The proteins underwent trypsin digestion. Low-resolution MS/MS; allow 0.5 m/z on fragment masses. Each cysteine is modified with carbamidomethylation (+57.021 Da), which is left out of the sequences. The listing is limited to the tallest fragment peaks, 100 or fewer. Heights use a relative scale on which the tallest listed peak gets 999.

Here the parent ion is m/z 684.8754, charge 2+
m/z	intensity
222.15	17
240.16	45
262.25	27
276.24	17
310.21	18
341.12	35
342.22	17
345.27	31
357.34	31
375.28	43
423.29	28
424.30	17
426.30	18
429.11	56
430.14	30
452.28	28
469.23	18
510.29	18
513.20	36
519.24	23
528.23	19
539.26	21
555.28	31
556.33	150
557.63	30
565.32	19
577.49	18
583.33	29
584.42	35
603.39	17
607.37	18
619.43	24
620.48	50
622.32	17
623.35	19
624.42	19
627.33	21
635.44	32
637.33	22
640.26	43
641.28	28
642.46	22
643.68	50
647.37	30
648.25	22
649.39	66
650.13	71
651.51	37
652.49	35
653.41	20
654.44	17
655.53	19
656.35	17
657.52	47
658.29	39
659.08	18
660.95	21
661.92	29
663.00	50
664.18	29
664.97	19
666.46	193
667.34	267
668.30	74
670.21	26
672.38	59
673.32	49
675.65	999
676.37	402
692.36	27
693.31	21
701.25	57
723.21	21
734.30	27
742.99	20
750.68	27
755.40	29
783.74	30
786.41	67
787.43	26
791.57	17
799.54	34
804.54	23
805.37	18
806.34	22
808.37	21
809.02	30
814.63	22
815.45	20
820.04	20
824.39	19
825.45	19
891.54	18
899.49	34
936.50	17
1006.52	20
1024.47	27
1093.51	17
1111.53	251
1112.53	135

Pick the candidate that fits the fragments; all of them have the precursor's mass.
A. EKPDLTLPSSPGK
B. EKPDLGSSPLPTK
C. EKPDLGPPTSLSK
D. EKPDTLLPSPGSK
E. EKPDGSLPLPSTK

B, EKPDLGSSPLPTK.

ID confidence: 90%
Fragment annotation: 675.65 = p-H2O(2+), 1111.53 = y11, 556.33 = y11(2+), 1112.53 = y11 13C, 240.16 = b2-H2O, 640.26 = b6, 899.49 = y9, 345.27 = y3, 583.33 = b5, 452.28 = b4-H2O, 1024.47 = b10